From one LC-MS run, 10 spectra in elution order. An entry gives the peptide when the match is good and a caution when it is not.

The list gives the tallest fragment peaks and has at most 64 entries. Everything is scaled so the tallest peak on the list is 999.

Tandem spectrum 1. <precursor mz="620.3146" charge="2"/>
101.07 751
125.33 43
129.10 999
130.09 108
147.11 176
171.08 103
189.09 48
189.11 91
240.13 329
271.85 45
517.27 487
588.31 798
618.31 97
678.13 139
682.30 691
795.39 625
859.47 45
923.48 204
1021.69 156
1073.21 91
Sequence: STQKITSAM(+15.99)EK
Estimated confidence: very high, 99%
Monoisotopic mass: 1238.6177 Da | Backbone bonds with an ion: 5 of 10 | Residues the ladder does not order: S1-T2, T6-E10
Interpreted peaks: immonium Q = 101.07, y_1-H2O+ = 129.10, y_1-NH3+ = 130.09, y_1+ = 147.11, b_2-H2O+ = 171.08, b_2+ = 189.09, y_9-H2O++ = 517.27, precursor-CH4SO++ = 588.31, y_6+ = 682.30, y_7+ = 795.39, y_8+ = 923.48

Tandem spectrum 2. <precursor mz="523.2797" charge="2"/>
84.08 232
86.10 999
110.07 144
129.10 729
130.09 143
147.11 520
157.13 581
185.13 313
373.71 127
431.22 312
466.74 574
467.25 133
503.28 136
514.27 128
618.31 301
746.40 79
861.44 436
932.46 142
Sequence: LADKDEQVK
Estimated confidence: very high, 99%
Monoisotopic mass: 1044.5451 Da | Backbone bonds with an ion: 6 of 8 | Residues the ladder does not order: E6-V8
Interpreted peaks: immonium K-NH3 = 84.08, immonium L/I = 86.10, y_1-H2O+ = 129.10, y_1-NH3+ = 130.09, y_1+ = 147.11, a_2+ = 157.13, b_2+ = 185.13, y_6++ = 373.71, y_7++ = 431.22, y_8++ = 466.74, y_4+ = 503.28, precursor-H2O++ = 514.27, y_5+ = 618.31, y_6+ = 746.40, y_7+ = 861.44, y_8+ = 932.46

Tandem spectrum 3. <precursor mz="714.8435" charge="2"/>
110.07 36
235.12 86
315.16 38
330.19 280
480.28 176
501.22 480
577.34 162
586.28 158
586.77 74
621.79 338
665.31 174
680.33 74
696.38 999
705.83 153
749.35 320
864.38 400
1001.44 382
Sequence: VSAGLHDGQSSGGTR
Estimated confidence: very high, 99%
Monoisotopic mass: 1427.6753 Da | Backbone bonds with an ion: 7 of 14 | Residues the ladder does not order: G8-R15
Interpreted peaks: immonium H = 110.07, b_4+ = 315.16, y_10++ = 501.22, y_12++ = 586.28, y_13++ = 621.79, y_14++ = 665.31, b_7+ = 680.33, precursor-H2O++ = 705.83, y_8+ = 749.35, y_9+ = 864.38, y_10+ = 1001.44

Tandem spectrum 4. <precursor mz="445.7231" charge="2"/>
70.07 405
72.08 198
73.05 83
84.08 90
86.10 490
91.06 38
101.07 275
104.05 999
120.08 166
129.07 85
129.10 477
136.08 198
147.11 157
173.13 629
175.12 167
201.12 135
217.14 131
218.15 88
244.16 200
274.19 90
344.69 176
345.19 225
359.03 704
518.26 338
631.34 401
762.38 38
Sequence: GAMLDEVR
Estimated confidence: very high, 99%
Monoisotopic mass: 889.4328 Da | Backbone bonds with an ion: 5 of 7 | Residues the ladder does not order: G1-A2, D5-E6
Interpreted peaks: immonium V = 72.08, immonium L/I = 86.10, a_2+ = 101.07, immonium M = 104.05, b_2+ = 129.07, y_1+ = 175.12, y_2+ = 274.19, y_4+ = 518.26, y_5+ = 631.34, y_6+ = 762.38

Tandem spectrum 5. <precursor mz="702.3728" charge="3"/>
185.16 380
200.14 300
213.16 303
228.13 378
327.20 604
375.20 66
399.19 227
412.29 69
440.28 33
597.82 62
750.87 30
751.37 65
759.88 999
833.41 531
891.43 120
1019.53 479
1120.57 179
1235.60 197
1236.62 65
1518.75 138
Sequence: VLNIFPSVDTPTC(+57.02)ATSVRK
Estimated confidence: high, 90%
Monoisotopic mass: 2104.0987 Da | Backbone bonds with an ion: 7 of 18 | Residues the ladder does not order: V1-L2, P6-V8, P11-K19
Interpreted peaks: a_2+ = 185.16, internal LN-CO = 200.14, b_2+ = 213.16, internal LN = 228.13, b_3+ = 327.20, internal NIF = 375.20, internal PSVD = 399.19, a_4+ = 412.29, b_4+ = 440.28, y_14-H2O++ = 750.87, y_14-NH3++ = 751.37, y_14++ = 759.88, y_15++ = 833.41, y_9+ = 1019.53, y_10+ = 1120.57, y_11+ = 1235.60, y_14+ = 1518.75

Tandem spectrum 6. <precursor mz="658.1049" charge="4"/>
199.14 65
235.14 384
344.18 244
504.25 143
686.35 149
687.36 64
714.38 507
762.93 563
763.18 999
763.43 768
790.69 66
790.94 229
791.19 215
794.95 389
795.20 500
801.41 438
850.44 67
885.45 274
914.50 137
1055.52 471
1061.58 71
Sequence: VVEIHAAHGYLLHQFLSPLSNQR
Estimated confidence: moderate, 75%
Next best: VVELHAAHGYLLHQFLSPLSNQR (very low, 10%)
Interpreted peaks for the leading candidate: b_2+ = 199.14, y_4+ = 504.25, y_6+ = 714.38, y_7+ = 801.41, y_8+ = 914.50, y_9+ = 1061.58

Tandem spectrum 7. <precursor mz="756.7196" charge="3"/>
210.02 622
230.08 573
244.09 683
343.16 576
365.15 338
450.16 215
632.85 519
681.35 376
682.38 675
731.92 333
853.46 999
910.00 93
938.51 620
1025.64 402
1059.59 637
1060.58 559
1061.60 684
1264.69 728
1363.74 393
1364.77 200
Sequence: GGDYGIDQVVGADIVKGYGGTVK
Estimated confidence: high, 90%
Monoisotopic mass: 2267.1434 Da | Backbone bonds with an ion: 8 of 22 | Residues the ladder does not order: G1-D3, D7-Q8, G11-K16, G17-K23
Interpreted peaks: b_3+ = 230.08, internal DQ = 244.09, internal DQV = 343.16, b_5+ = 450.16, y_13++ = 632.85, y_7+ = 681.35, y_14++ = 682.38, y_15++ = 731.92, y_17++ = 853.46, y_18++ = 910.00, y_19++ = 938.51, y_13+ = 1264.69, y_14+ = 1363.74

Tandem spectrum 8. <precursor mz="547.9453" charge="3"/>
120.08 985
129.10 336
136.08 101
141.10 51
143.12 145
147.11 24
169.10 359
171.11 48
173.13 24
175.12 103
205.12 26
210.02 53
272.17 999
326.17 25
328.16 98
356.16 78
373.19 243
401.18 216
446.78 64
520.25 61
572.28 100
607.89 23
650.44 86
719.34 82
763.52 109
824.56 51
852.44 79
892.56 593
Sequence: DPILGLNEAFNADPR
Estimated confidence: high, 90%
Monoisotopic mass: 1640.8158 Da | Backbone bonds with an ion: 6 of 14 | Residues the ladder does not order: D1-I3, L4-E8, N11-D13
Interpreted peaks: immonium F = 120.08, internal LG-CO = 143.12, internal LG = 171.11, y_1+ = 175.12, y_2+ = 272.17, b_3+ = 326.17, y_5+ = 572.28, y_6+ = 719.34, b_8+ = 852.44

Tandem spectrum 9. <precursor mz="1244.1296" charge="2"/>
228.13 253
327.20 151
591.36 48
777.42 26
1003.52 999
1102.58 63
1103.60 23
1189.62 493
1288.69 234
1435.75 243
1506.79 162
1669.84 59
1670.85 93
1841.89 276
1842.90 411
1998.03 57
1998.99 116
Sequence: LNVYGVGDYAFVSVPEGEGIVFR
Estimated confidence: very high, 99%
Monoisotopic mass: 2486.2482 Da | Backbone bonds with an ion: 12 of 22 | Residues the ladder does not order: L1-N2, Y4-V6, G7-D8, P15-E16, G17-E18, G19-R23
Interpreted peaks: b_2+ = 228.13, b_3+ = 327.20, y_5+ = 591.36, y_7+ = 777.42, y_9+ = 1003.52, y_10+ = 1102.58, y_11+ = 1189.62, y_12+ = 1288.69, y_13+ = 1435.75, y_14+ = 1506.79, y_15+ = 1669.84, y_15+ M+1 = 1670.85, y_17+ = 1841.89, y_17+ M+1 = 1842.90

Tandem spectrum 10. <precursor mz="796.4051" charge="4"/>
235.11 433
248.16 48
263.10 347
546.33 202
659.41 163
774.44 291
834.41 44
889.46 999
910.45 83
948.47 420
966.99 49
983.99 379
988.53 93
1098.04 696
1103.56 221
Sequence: DFLEQSGLNDRIHAALDALDVDDINALTK
Estimated confidence: high, 90%
Monoisotopic mass: 3181.5891 Da | Backbone bonds with an ion: 11 of 28 | Residues the ladder does not order: D1-F2, L3-A15, L16-D17, N25-L27, T28-K29
Interpreted peaks: a_2+ = 235.11, y_2+ = 248.16, b_2+ = 263.10, y_5+ = 546.33, y_6+ = 659.41, y_7+ = 774.44, b_15++ = 834.41, y_8+ = 889.46, b_17++ = 948.47, b_18++ = 983.99, y_9+ = 988.53, b_20++ = 1098.04, y_10+ = 1103.56

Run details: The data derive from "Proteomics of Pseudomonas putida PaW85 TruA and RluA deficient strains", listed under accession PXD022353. The biological source of the sample is Pseudomonas putida KT2440. Experimental condition: strain: PaW85 (KT2440 isogenic); material: whole cells; genotype: rluA deletion; medium: M9 glucose + casamino acids; time: mid-log phase. The digest was prepared with trypsin. Analysis was carried out on LTQ Orbitrap XL.